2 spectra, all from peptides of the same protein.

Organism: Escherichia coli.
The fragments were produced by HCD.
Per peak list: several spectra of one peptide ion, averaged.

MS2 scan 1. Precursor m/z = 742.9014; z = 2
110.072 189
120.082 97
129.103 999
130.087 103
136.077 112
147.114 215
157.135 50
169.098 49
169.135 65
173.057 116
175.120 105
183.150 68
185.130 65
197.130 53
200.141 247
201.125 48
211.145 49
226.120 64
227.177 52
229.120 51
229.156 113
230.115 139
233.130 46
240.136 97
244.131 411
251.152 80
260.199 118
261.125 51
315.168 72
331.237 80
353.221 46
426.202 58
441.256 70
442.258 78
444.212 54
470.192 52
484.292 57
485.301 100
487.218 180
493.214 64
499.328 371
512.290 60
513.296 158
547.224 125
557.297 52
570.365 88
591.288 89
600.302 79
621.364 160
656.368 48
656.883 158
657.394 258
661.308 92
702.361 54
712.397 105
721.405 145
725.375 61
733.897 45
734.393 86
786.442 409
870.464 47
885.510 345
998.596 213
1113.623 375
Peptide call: [+43.0058]-EAKDLVESAPAALK
Certainty: near certain, 98%
Ions assigned:
  129.103 y1-H2O
  244.131 internal-KD
  786.442 y8
  1113.623 y11
  499.328 y5
  885.510 y9
  657.394 y7
  200.141 internal-AK
  147.114 y1
  998.596 y10
  487.218 b4
  621.364 y12^2+
  656.883 y13^2+
  260.199 y2
  173.057 b1
  130.087 y1-NH3
  240.136 internal-APA
  570.365 y6
  734.393 p-NH3^2+
  331.237 y3
  600.302 b5
  315.168 internal-AKD
  185.130 internal-AL
  470.192 b4-NH3
  229.120 internal-DL
  157.135 internal-AL-CO
  169.098 internal-AP
  201.125 internal-DL-CO
  353.221 internal-PAAL
  733.897 p-H2O^2+

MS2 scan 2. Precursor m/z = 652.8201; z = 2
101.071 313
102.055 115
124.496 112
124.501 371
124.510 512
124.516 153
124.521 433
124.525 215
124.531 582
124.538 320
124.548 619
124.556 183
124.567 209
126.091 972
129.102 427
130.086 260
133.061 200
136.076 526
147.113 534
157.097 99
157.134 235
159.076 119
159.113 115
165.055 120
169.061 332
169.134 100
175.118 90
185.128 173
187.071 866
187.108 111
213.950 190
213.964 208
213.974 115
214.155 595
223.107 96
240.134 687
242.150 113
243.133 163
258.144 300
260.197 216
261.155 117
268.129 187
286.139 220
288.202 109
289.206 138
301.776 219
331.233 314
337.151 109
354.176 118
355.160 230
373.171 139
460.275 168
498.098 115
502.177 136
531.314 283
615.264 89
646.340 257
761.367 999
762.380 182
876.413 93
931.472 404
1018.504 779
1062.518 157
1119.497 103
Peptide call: EGVSK[+43.0058]DDAEALK
Certainty: near certain, 99%
Ions assigned:
  761.367 y7
  187.071 b2
  147.113 y1
  129.102 y1-H2O
  169.061 b2-H2O
  331.233 y3
  258.144 a3
  531.314 y5
  130.086 y1-NH3
  646.340 y6
  355.160 b4-H2O
  286.139 b3
  260.197 y2
  268.129 b3-H2O
  762.380 y7 M+1
  460.275 y4
  373.171 b4
  159.076 a2
  102.055 a1

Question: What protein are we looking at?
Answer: Large ribosomal subunit protein bL12 (rplL, P0A7K2).

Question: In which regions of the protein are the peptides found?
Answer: EAKDLVESAPAALK (83-96), EGVSKDDAEALK (97-108).

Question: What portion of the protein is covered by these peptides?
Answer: 21%, that is 26 of 121 residues.